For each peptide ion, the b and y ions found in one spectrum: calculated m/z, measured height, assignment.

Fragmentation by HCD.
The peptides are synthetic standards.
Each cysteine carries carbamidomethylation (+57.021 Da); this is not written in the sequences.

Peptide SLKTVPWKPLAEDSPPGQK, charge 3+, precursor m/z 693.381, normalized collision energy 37
[147.11] 18 y1
[201.12] 12 b2
[275.17] 3 y2
[329.22] 13 b3
[332.19] 4 y3
[429.25] 29 y4
[430.27] 21 b4
[526.30] 100 y5
[529.33] 14 b5
[569.79] 9 y11²⁺
[613.33] 45 y6
[626.39] 2 b6
[633.84] 11 y12²⁺
[728.36] 12 y7
[775.40] 8 y14²⁺
[824.94] 1 y15²⁺
[825.45] 2 b15²⁺
[857.40] 12 y8
[928.44] 30 y9
[939.51] 2 y17²⁺
[1041.52] 12 y10
[1138.57] 69 y11
[1266.67] 7 y12
[1452.75] 3 y13
[1549.80] 2 y14

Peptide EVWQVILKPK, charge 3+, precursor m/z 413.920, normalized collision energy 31
[147.11] 9 y1
[229.12] 6 b2
[244.17] 100 y2
[299.72] 10 y5²⁺
[349.25] 4 y6²⁺
[372.26] 33 y3
[413.28] 4 y7²⁺
[485.34] 58 y4
[506.32] 10 y8²⁺
[543.26] 4 b4
[598.43] 47 y5
[642.32] 1 b5
[697.50] 46 y6
[825.56] 12 y7

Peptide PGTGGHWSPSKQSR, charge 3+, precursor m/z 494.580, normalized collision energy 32
[155.08] 17 b2
[175.12] 5 y1
[254.12] 7 b6²⁺
[256.13] 5 b3
[262.15] 3 y2
[303.17] 2 y5²⁺
[347.16] 13 b7²⁺
[351.70] 30 y6²⁺
[370.17] 2 b5
[390.21] 10 y3
[390.67] 14 b8²⁺
[395.21] 12 y7²⁺
[488.25] 11 y8²⁺
[507.23] 35 b6
[518.30] 8 y4
[556.78] 9 y9²⁺
[585.29] 7 y10²⁺
[605.34] 16 y5
[613.80] 19 y11²⁺
[664.33] 33 y12²⁺
[692.84] 100 y13²⁺
[702.39] 95 y6
[780.34] 6 b8
[789.42] 55 y7
[975.50] 26 y8

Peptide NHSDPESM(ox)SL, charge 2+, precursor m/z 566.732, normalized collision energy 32
[110.07] 3 imm H
[132.10] 32 y1
[219.13] 93 y2
[252.11] 63 b2
[276.11] 5 b5²⁺
[339.14] 15 b3
[340.64] 8 b6²⁺
[366.17] 6 y3
[384.15] 9 b7²⁺
[453.20] 4 y4
[454.17] 100 b4
[457.67] 3 b8²⁺
[501.19] 4 b9²⁺
[551.22] 11 b5
[679.30] 5 y6
[680.26] 72 b6
[767.30] 39 b7
[914.33] 30 b8
[1001.36] 9 b9

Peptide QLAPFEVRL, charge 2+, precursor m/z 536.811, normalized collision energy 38
[242.15] 17 b2
[288.20] 5 y2
[313.19] 15 b3
[380.72] 23 y6²⁺
[387.27] 33 y3
[471.26] 6 b8²⁺
[516.31] 25 y4
[663.38] 46 y5
[760.44] 100 y6
[831.47] 66 y7
[944.56] 7 y8

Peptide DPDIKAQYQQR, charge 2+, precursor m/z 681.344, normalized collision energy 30
[175.12] 3 y1
[213.09] 8 b2
[303.18] 2 y2
[328.11] 27 b3
[431.24] 3 y3
[441.20] 7 b4
[461.25] 10 y7²⁺
[517.79] 27 y8²⁺
[575.30] 7 y9²⁺
[594.30] 7 y4
[623.83] 100 y10²⁺
[640.33] 2 b6
[722.36] 12 y5
[793.40] 39 y6
[921.49] 27 y7
[1034.57] 5 y8
[1149.60] 3 y9

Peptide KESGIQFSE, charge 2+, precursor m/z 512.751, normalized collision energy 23
[148.06] 57 y1
[235.09] 90 y2
[258.14] 5 b2
[322.17] 12 b6²⁺
[345.18] 4 b3
[382.16] 38 y3
[395.71] 14 b7²⁺
[439.22] 30 b8²⁺
[510.22] 20 y4
[515.28] 51 b5
[643.34] 88 b6
[767.36] 6 y7
[790.41] 100 b7
[877.44] 51 b8

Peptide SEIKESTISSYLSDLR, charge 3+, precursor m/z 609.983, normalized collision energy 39
[175.12] 18 y1
[217.08] 20 b2
[288.20] 100 y2
[330.17] 4 b3
[403.23] 6 y3
[458.26] 3 b4
[490.26] 30 y4
[587.30] 7 b5
[603.35] 43 y5
[674.34] 4 b6
[766.41] 16 y6
[775.38] 11 b7
[853.44] 16 y7
[888.47] 2 b8
[940.47] 20 y8

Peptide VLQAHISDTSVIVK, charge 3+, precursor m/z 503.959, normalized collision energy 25
[147.11] 5 y1
[213.16] 35 b2
[246.18] 6 y2
[275.16] 1 b5²⁺
[331.70] 1 b6²⁺
[341.22] 3 b3
[359.27] 3 y3
[458.33] 2 y4
[526.77] 2 b10²⁺
[545.37] 3 y5
[549.31] 3 b5
[549.81] 20 y10²⁺
[585.33] 23 y11²⁺
[646.41] 4 y6
[649.36] 100 y12²⁺
[705.90] 71 y13²⁺
[761.44] 3 y7
[848.47] 10 y8
[961.56] 4 y9
[1052.54] 2 b10
[1098.62] 2 y10

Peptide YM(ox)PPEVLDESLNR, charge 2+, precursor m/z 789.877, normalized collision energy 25
[311.11] 10 b2
[586.30] 2 y10²⁺
[618.32] 1 y5
[634.83] 100 y11²⁺
[708.35] 1 y12²⁺
[846.43] 1 y7
[1171.60] 2 y10
[1268.65] 17 y11

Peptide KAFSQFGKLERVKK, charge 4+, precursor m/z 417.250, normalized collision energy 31
[147.11] 65 y1
[200.14] 23 b2
[275.21] 12 y2
[319.88] 8 y8³⁺
[347.21] 8 b3
[368.90] 12 y9³⁺
[386.76] 19 y6²⁺
[434.24] 27 b4
[440.60] 12 y11³⁺
[450.80] 15 y7²⁺
[479.31] 85 y8²⁺
[489.62] 23 y12³⁺
[507.30] 31 b13³⁺
[513.30] 35 y13³⁺
[530.38] 4 y4
[552.85] 65 y9²⁺
[562.30] 19 b5
[616.88] 12 y10²⁺
[659.42] 15 y5
[660.39] 100 y11²⁺
[696.39] 8 b12²⁺
[733.93] 15 y12²⁺
[772.50] 23 y6
[957.62] 4 y8